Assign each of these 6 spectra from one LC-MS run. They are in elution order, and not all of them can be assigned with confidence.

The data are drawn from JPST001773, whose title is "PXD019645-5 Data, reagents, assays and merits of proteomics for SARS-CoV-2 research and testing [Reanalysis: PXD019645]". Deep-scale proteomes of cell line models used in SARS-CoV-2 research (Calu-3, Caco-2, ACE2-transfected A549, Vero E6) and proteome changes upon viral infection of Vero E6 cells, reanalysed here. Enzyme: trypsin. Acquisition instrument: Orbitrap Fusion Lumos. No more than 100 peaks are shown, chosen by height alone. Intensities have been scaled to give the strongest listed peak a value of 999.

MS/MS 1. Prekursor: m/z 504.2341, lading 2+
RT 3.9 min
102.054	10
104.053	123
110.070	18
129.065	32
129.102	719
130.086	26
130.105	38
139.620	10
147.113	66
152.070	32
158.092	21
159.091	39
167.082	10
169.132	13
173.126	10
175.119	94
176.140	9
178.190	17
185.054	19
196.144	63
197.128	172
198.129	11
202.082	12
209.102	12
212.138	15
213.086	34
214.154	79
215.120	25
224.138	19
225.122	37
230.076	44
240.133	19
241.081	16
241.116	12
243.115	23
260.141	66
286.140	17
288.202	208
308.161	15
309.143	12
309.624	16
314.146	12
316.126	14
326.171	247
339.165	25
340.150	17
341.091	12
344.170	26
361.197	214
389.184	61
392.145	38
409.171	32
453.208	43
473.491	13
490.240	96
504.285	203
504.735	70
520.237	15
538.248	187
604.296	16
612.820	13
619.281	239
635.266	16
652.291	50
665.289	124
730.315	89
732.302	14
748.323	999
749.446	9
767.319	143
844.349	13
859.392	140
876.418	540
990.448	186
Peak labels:
175.119  y1
361.197  y2
490.240  y3
619.281  y4
748.323  y5
876.418  y6
260.141  b2
389.184  b3
158.092  y1-NH3
344.170  y2-NH3
730.315  y5-H2O
859.392  y6-NH3
243.115  b2-NH3
316.126  EW internal
102.054  imm. E
104.053  imm. M
159.091  imm. W
Sequence: MKEEEWR - 99%
Mods: none
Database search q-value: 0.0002
Measured neutral mass: 1006.454 Da

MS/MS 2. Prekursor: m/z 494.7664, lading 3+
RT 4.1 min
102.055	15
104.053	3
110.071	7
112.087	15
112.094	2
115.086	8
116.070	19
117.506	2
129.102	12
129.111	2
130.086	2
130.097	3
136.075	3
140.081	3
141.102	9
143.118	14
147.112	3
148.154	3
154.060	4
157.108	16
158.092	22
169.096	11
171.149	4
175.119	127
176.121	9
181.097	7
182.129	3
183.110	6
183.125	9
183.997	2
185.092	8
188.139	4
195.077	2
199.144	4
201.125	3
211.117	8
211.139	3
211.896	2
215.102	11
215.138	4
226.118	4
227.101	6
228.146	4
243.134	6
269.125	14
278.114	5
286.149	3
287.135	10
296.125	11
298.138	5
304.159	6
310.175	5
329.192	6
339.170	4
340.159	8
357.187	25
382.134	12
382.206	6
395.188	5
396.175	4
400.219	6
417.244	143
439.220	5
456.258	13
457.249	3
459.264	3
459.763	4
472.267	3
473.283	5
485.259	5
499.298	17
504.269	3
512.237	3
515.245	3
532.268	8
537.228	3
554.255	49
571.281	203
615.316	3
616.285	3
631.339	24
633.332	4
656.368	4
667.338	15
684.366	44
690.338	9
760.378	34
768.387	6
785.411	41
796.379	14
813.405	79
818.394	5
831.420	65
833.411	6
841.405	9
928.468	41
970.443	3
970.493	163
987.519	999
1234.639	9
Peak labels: no ion series assigned
Sequence: not identified
Measured neutral mass: 1481.277 Da
Part of the spectrum fits: RAEVDLER (2+, m/z 494.26): y1 175.119, b2 228.146, y2 304.159, b3 357.187, y3 417.244, b4 456.258, b5 571.281, y5 631.339, b6 684.366, y6 760.378, b7 813.405, y7 831.420

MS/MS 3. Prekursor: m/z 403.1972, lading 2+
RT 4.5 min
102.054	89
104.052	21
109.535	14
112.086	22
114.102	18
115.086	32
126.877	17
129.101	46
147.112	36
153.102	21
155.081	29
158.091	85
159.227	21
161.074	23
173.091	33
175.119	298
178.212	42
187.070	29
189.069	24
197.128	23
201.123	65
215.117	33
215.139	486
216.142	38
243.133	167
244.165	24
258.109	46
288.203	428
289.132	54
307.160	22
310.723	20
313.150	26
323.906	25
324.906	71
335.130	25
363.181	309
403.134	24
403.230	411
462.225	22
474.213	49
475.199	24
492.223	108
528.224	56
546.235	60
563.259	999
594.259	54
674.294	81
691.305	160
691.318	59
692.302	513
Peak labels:
175.119  y1
363.181  y3
492.223  y4
563.259  y5
692.302  y6
243.133  b2
158.091  y1-NH3
289.132  y2-NH3
474.213  y4-H2O
475.199  y4-NH3
546.235  y5-NH3
674.294  y6-H2O
215.139  a2
161.074  GM-CO internal
187.070  EG internal
189.069  GM internal
258.109  AEG internal
102.054  imm. E
104.052  imm. M
112.086  imm. R-NH3
216.142  a2 M+1
Sequence: LEAEGMR - 90%
Mods: none
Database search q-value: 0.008
Measured neutral mass: 804.380 Da

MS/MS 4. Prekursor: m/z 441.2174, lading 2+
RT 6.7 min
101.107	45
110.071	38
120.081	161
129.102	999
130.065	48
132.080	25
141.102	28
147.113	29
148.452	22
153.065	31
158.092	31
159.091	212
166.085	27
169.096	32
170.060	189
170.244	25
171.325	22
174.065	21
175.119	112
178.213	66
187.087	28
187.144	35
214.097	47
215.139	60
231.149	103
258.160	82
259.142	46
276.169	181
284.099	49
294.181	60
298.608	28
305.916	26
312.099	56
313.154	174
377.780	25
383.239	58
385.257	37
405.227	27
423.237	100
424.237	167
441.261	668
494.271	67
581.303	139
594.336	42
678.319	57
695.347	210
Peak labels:
175.119  y1
276.169  y2
423.237  y3
494.271  y4
581.303  y5
695.347  y6
158.092  y1-NH3
258.160  y2-H2O
259.142  y2-NH3
405.227  y3-H2O
678.319  y6-NH3
284.099  b2-NH3
120.081  imm. F
159.091  imm. W
Sequence: WNSAFTR - 99%
Mods: none
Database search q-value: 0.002
Measured neutral mass: 880.420 Da

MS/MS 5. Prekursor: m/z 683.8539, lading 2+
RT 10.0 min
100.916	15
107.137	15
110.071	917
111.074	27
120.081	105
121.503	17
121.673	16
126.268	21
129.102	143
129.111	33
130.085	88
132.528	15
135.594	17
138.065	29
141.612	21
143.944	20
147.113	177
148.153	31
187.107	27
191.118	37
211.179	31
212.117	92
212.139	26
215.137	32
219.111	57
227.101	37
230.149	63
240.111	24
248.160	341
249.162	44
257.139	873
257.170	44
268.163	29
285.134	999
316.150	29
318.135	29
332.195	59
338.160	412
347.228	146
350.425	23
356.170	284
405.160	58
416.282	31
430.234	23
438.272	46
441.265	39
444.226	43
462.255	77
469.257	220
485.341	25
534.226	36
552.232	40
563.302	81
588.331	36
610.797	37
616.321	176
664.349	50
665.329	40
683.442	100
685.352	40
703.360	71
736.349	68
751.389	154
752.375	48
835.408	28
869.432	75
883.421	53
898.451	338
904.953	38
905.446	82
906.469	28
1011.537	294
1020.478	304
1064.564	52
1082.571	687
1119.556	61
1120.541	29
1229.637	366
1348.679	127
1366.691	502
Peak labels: no ion series assigned
Sequence: none found
Measured neutral mass: 1365.693 Da

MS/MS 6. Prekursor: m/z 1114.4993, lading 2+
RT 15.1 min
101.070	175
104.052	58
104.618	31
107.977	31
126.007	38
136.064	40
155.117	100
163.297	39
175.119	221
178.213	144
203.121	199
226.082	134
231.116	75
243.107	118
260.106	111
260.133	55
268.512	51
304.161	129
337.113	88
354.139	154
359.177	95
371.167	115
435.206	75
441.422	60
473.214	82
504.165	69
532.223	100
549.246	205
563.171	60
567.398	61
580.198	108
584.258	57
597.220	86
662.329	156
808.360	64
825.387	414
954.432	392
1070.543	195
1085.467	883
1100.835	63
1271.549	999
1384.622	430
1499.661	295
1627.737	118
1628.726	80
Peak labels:
175.119  y1
304.161  y2
435.206  y3
549.246  y4
662.329  y5
825.387  y6
954.432  y7
1085.467  y8
1271.549  y9
1384.622  y10
1499.661  y11
1627.737  y12
231.116  b2
359.177  b3
473.214  b4
532.223  y4-NH3
808.360  y6-NH3
584.258  b5-NH3
203.121  a2
243.107  QN internal
260.106  MQ internal
371.167  QNQ internal
101.070  imm. Q
104.052  imm. M
Sequence: VMQNQQDLWMEYLNMER - 99%
Mods: none
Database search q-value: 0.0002
Measured neutral mass: 2226.984 Da